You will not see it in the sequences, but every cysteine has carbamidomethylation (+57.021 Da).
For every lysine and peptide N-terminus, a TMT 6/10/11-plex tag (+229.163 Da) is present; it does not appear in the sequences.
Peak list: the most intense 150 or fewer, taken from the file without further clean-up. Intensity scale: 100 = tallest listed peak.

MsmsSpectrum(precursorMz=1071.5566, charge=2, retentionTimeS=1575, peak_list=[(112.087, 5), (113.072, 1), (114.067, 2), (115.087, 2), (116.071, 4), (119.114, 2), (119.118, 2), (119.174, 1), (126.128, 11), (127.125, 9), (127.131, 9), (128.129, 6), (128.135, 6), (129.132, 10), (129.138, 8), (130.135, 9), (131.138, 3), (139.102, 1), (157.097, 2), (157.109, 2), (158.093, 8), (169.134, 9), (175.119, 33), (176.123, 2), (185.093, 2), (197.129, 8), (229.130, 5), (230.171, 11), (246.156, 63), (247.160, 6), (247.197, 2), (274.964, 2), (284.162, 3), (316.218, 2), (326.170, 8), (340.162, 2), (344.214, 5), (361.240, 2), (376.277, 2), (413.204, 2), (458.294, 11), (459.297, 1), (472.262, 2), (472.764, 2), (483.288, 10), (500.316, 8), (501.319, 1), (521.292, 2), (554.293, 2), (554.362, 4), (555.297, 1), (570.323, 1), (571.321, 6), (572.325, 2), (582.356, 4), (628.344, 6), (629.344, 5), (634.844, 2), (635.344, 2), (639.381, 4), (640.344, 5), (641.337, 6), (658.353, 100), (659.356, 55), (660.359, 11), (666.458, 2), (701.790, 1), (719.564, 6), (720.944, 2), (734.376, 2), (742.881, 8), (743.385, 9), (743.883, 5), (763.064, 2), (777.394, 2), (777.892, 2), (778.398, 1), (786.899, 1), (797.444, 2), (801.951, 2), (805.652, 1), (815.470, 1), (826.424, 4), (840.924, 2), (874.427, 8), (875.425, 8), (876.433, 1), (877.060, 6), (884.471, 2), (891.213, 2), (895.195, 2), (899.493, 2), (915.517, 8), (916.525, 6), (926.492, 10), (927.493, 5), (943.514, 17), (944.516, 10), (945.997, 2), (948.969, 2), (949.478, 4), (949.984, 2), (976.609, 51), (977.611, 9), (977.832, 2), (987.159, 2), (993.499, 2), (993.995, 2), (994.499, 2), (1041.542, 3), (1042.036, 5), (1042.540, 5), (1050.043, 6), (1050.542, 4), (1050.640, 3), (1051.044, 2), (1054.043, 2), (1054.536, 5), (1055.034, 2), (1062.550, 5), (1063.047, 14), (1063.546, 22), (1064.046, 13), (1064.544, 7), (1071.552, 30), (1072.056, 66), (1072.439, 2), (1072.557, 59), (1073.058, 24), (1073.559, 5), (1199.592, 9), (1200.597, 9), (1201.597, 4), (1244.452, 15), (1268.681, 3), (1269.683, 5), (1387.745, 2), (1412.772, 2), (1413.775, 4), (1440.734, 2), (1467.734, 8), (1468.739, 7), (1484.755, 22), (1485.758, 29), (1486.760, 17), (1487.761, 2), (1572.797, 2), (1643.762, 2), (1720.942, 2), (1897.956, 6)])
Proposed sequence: NRVGTGEPVETDSPVEAR
Match confidence: 0.99
Could also be: none close
Modified residues: only the fixed ones | Share of listed intensity explained: 77% | Cleavages seen: 9 of 17 | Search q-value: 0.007 | Species: Mus musculus | Precursor neutral mass: 2141.099 Da | Residues whose order the peaks leave open: V3-E7, P8-V9, T11-D12, P14-E16
Peak identities: 112.087 immonium R-NH3, 126.128 reporter ion, 127.125 reporter ion, 127.131 reporter ion, 128.129 reporter ion, 128.135 reporter ion, 129.132 reporter ion, 129.138 reporter ion, 130.135 reporter ion, 131.138 reporter ion, 157.097 int(VG), 157.109 y1-H2O, 158.093 y1-NH3, 169.134 int(PV-CO), 175.119 y1, 176.123 y1 M+1, 185.093 int(SP), 197.129 int(PV), 229.130 y2-NH3, 230.171 tag ion, 246.156 y2, 247.160 y2 M+1, 284.162 int(SPV), 316.218 a1, 326.170 int(EPV), 344.214 b1, 413.204 int(SPVE), 483.288 b2-NH3, 500.316 b2, 501.319 b2 M+1, 554.293 y5-NH3, 555.297 y5-NH3 M+1, 570.323 b9^2+, 571.321 y5, 572.325 y5 M+1, 582.356 b3-NH3, 634.844 b10^2+, 635.344 b10^2+ M+1, 639.381 b4-NH3, 640.344 y6-H2O, 658.353 y6, 659.356 y6 M+1, 660.359 y6 M+2, 742.881 b12^2+, 743.385 b12^2+ M+1, 743.883 b12^2+ M+2, 777.394 b13-H2O^2+, 777.892 b13-H2O^2+ M+1, 778.398 b13-H2O^2+ M+2, 797.444 b6-NH3, 874.427 y8, 875.425 y8 M+1, 876.433 y8 M+2, 915.517 a7, 916.525 a7 M+1, 926.492 b7-NH3, 927.493 b7-NH3 M+1, 943.514 b7, 944.516 b7 M+1, 1062.550 precursor-H2O^2+, 1063.047 precursor-NH3^2+, 1063.546 precursor-NH3^2+ M+1, 1064.046 precursor-NH3^2+ M+2, 1064.544 precursor-NH3^2+ M+3, 1071.552 precursor^2+, 1072.056 precursor^2+ M+1, 1072.557 precursor^2+ M+2, 1073.058 precursor^2+ M+3, 1199.592 y11, 1200.597 y11 M+1, 1201.597 y11 M+2, 1268.681 b10, 1467.734 b12-NH3, 1468.739 b12-NH3 M+1, 1484.755 b12, 1485.758 b12 M+1, 1486.760 b12 M+2, 1487.761 b12 M+3

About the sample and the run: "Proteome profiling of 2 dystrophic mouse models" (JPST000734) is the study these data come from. The sample comes from Mus musculus. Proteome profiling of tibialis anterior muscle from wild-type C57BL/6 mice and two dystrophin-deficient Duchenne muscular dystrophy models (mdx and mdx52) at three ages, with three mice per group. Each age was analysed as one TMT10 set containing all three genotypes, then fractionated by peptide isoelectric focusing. Experimental condition: strain: C57BL/6 background; material: tibialis anterior muscle; health: mixed: healthy and Duchenne muscular dystrophy models; time: 16 weeks of age; multiplexed genotypes: wild type, mdx, mdx52 (3 mice each); fraction: IEF fraction 46. The protease here was trypsin. Which instrument and fragmentation? Q Exactive and HCD.